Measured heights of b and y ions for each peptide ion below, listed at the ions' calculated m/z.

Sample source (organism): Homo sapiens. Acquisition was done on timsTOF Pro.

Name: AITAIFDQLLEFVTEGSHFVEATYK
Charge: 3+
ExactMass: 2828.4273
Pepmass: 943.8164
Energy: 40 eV
peakList:
  - [286.176, 999, "b3"]
  - [357.213, 643, "b4"]
  - [470.297, 638, "b5"]
  - [482.261, 294, "y4"]
  - [497.753, 693, "y8(2+)"]
  - [611.304, 638, "y5"]
  - [617.366, 484, "b6"]
  - [732.393, 270, "b7"]
  - [807.894, 570, "y14(2+)"]
  - [857.440, 355, "y7"]
  - [872.415, 656, "y15(2+)"]
  - [928.957, 392, "y16(2+)"]
  - [994.499, 411, "y8"]
  - [1049.528, 674, "y18(2+)"]
  - [1081.531, 123, "y9"]
  - [1086.619, 319, "b10"]
  - [1107.042, 754, "y19(2+)"]
  - [1180.576, 521, "y20(2+)"]
  - [1237.118, 245, "y21(2+)"]
  - [1323.160, 319, "y23(2+)"]

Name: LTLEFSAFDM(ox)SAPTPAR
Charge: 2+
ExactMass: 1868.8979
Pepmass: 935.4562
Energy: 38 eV
peakList:
  - [343.209, 245, "y3"]
  - [457.266, 566, "b4"]
  - [541.309, 999, "y5"]
  - [604.334, 412, "b5"]
  - [612.346, 391, "y6"]
  - [699.378, 761, "y7"]
  - [762.403, 335, "b7"]
  - [909.472, 538, "b8"]
  - [961.441, 63, "y9"]
  - [1108.509, 468, "y10"]
  - [1179.546, 482, "y11"]
  - [1258.566, 531, "b11"]
  - [1266.578, 314, "y12"]

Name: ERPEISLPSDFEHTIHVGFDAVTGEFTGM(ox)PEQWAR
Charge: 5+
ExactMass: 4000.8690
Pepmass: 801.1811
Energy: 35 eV
peakList:
  - [393.698, 999, "y6(2+)"]
  - [625.330, 728, "b5"]
  - [689.337, 654, "y5"]
  - [786.389, 794, "y6"]
  - [825.446, 93, "b7"]
  - [876.434, 532, "b15(2+)"]